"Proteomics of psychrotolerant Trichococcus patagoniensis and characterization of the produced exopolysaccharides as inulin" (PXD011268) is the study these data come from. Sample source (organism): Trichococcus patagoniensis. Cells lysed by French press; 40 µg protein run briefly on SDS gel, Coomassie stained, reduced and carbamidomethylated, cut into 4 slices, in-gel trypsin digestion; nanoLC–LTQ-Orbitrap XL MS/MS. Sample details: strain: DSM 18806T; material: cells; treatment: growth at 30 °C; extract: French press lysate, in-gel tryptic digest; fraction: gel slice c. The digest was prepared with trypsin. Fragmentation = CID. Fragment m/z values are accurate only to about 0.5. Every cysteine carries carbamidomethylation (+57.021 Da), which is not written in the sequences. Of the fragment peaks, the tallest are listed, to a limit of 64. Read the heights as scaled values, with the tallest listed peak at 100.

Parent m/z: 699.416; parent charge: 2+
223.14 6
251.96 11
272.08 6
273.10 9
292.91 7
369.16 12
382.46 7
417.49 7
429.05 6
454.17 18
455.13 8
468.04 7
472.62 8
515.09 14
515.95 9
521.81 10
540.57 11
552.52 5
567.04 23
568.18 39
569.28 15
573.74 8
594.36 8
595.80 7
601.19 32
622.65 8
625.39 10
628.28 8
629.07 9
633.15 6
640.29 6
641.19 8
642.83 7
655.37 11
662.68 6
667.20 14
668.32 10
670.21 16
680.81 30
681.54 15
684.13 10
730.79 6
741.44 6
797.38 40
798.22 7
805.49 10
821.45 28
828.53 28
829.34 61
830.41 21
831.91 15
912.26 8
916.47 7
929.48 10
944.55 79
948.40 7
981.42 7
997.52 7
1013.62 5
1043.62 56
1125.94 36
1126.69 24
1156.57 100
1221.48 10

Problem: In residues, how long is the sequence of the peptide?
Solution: It contains 12 residues.

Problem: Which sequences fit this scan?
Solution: {"IKIVFPEGLEPR": 0.99}

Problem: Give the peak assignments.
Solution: 272.08 y2+ | 797.38 y7+ | 944.55 y8+ | 1043.62 y9+ | 1156.57 y10+ | 642.83 y11++ | 454.17 b4+ | 601.19 b5+ | 997.52 b9+ | 681.54 b6-NH3+ | 798.22 y7+ 13C

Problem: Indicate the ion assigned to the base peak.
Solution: mz=1156.57; ion=y10+; description=the last 10 residues (IVFPEGLEPR), charge 1+

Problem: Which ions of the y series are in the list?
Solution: y2, y7, y8, y9, y10 and y11.

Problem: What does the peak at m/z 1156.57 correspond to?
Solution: m/z: 1156.57 | Ion: y10+ | Description: the last 10 residues (IVFPEGLEPR), charge 1+